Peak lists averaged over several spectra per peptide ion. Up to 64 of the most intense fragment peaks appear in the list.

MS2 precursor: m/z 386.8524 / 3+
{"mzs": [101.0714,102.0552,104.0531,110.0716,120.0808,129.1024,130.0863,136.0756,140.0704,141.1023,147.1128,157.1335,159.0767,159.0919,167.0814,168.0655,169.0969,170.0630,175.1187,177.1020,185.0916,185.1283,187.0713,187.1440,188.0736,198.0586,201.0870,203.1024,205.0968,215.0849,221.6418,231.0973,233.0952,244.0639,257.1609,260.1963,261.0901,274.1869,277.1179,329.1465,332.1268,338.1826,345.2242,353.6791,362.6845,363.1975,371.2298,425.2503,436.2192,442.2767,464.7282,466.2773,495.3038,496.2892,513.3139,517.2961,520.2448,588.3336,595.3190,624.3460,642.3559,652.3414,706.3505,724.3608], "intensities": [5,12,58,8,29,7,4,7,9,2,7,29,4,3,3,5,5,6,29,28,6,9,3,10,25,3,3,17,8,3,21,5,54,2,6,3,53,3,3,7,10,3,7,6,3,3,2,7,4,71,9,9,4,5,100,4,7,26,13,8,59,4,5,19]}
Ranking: {"TEGFEEYRK": "99%"}
Mods: none; Chemical formula: C51H75N13O18; Theoretical neutral mass: 1157.5353 Da; Intensity explained: 18%; Backbone bonds with an ion: 6 of 8; Protein's organism: Escherichia coli
Explained peaks: y1 147.1128, y3 466.2773, y4 595.3190, y5 724.3608, y5++ 362.6845, y6++ 436.2192, y7++ 464.7282, b2 231.0973, y1-H2O 129.1024, y1-NH3 130.0863, y5-H2O 706.3505, y5-H2O++ 353.6791, y8-H2O++ 520.2448, a2 203.1024, imm(E) 102.0552, imm(F) 120.0808, imm(Y) 136.0756

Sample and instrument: Species: Escherichia coli. Fragmentation method: HCD.